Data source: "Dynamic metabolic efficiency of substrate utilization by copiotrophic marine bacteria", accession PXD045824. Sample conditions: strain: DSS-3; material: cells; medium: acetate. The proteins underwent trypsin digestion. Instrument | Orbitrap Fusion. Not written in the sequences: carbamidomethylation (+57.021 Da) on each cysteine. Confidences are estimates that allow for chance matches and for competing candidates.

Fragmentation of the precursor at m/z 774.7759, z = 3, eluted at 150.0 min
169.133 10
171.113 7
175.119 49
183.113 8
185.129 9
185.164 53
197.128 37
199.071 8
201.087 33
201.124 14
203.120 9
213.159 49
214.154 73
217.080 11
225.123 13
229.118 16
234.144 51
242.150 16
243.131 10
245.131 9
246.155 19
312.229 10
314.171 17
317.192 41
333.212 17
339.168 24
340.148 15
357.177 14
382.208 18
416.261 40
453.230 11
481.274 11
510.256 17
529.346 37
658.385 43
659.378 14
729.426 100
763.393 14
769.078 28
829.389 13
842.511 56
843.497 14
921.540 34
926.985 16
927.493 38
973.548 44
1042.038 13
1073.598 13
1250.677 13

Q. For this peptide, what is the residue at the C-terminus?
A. Arginine (R).

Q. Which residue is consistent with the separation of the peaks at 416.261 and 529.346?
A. The match is leucine or isoleucine (L/I): gap 113.085, residue mass 113.084.

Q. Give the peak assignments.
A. y1 (175.119); y2 (246.155); y3 (317.192); y4 (416.261); y5 (529.346); y6 (658.385); y7 (729.426); y8 (842.511); y9 (973.548); b2 (213.159); b3 (312.229); b9 (921.540); a2 (185.164); internal PV-28 (169.133); internal VA (171.113); internal LS-18 (183.113); internal LA (185.129); internal PV (197.128); internal SE-18 (199.071); internal AE (201.087); internal LS (201.124); internal SE (217.080); internal EL-18 (225.123); internal VE (229.118); internal VAA (242.150); internal EL (243.131); internal ML (245.131); internal LAE (314.171); internal PVGQ (382.208); internal PVGQV (481.274)

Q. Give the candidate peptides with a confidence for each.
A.
#1 VLVEPVGQVLSEVMLAELVAAR	0.99

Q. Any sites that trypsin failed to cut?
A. No missed sites.

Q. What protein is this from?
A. XdhC/CoxI family protein (SPO2640, Q5LQ56, Ruegeria pomeroyi), residues 104 to 125.

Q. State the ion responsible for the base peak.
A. That peak, m/z 729.426, is y7: the last 7 residues (AELVAAR), charge 1+.

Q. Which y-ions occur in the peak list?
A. y1, y2, y3, y4, y5, y6, y7, y8 and y9.